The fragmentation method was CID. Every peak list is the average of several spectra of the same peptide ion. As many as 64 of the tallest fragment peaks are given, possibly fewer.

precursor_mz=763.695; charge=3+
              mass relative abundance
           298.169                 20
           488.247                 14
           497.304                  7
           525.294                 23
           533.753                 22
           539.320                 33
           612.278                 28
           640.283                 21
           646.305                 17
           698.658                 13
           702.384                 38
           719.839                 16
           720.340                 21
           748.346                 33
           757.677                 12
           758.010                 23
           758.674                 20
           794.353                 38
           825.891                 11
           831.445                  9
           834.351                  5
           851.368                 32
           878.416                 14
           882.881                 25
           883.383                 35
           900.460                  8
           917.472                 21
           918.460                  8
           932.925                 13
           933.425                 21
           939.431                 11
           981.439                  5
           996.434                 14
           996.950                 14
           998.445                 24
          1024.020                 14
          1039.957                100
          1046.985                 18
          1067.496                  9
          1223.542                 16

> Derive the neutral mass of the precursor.
With 1.00728 as the proton mass, (m/z − 1.00728) × 3 = 2288.063 Da.

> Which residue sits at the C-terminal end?
H = histidine.

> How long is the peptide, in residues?
Its length is 21 residues.

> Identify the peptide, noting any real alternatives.
PISGGIPHC(cam)FPQFGPGPMQQH
Probability: 0.99

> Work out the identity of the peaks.
b3 = 298.169, a6 = 497.304, b6 = 525.294, b10²⁺ = 533.753, y11²⁺ = 612.278, y5 = 640.283, b12²⁺ = 646.305, b13²⁺ = 719.839, b13²⁺ 13C = 720.340, b14²⁺ = 748.346, p-H2O³⁺ = 757.677, p-NH3³⁺ = 758.010, y7 = 794.353, y14²⁺ = 834.351, y8 = 851.368, y15²⁺ = 882.881, y15²⁺ 13C = 883.383, b18²⁺ = 939.431, y18²⁺ = 996.434, y18²⁺ 13C = 996.950, y9 = 998.445, y19²⁺ = 1039.957, b20²⁺ = 1067.496, y11 = 1223.542

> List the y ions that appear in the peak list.
y5, y7, y8, y9, y11, y14, y15, y18 and y19.

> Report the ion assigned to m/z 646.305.
m/z 646.305 is labelled b12²⁺, which refers to the first 12 residues (PISGGIPHCFPQ), charge 2+.

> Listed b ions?
b3, b6, b10, b12, b13, b14, b18 and b20.